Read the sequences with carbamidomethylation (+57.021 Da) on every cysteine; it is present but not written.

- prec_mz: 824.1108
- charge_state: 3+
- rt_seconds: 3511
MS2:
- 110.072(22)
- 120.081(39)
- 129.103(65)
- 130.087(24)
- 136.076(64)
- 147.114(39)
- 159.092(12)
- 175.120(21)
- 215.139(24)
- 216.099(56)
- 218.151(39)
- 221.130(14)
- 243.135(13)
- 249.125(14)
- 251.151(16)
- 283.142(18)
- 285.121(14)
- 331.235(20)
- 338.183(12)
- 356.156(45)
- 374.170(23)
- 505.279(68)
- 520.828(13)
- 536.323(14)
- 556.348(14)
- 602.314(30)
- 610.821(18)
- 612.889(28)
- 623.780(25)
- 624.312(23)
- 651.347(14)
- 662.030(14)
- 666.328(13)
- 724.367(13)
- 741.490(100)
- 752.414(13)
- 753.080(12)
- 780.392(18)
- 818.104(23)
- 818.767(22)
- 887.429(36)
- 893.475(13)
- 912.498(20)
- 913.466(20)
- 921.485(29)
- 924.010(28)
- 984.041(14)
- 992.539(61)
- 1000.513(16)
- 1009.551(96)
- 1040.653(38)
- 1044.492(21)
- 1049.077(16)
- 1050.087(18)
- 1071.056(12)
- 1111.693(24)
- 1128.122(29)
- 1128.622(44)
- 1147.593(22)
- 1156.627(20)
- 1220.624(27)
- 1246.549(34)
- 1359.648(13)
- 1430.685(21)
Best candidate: SQSAIHSWFSDLAGNKPLSILAK
P(correct): 99%
Mods: none
Monoisotopic mass: 2469.3016 Da
Error: +3.6 ppm
Intensity explained: 57%
Source protein: Mediator of RNA polymerase II transcription subunit 12-like protein (MED12L, Q86YW9)
Location: 109-131
Species: Homo sapiens
Order not fixed by the main ion series: S1-Q2, S3-A4, S7-F9, S10-D11, G14-K16, P17-I20
Fragment matches:
110.072	immonium H
120.081	immonium F
129.103	y1-H2O
130.087	y1-NH3
147.114	y1
159.092	immonium W
216.099	b2
218.151	y2
251.151	internal-IH
285.121	b3-H2O
331.235	y3
338.183	internal-IHS
356.156	b4-H2O
374.170	b4
520.828	y10++
556.348	y11++
612.889	y12++
623.780	b11++
624.312	b6
741.490	y7
752.414	y21+++
818.104	prec-H2O+++
924.010	y17++
992.539	y18++
1040.653	y10
1044.492	b9
1049.077	y19++
1111.693	y11
1128.122	y21++
1128.622	y21++ iso1
1246.549	b11
1359.648	b12
1430.685	b13

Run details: The specimen is from Homo sapiens. The proteins had been digested by trypsin. The peptide ions were fragmented by HCD.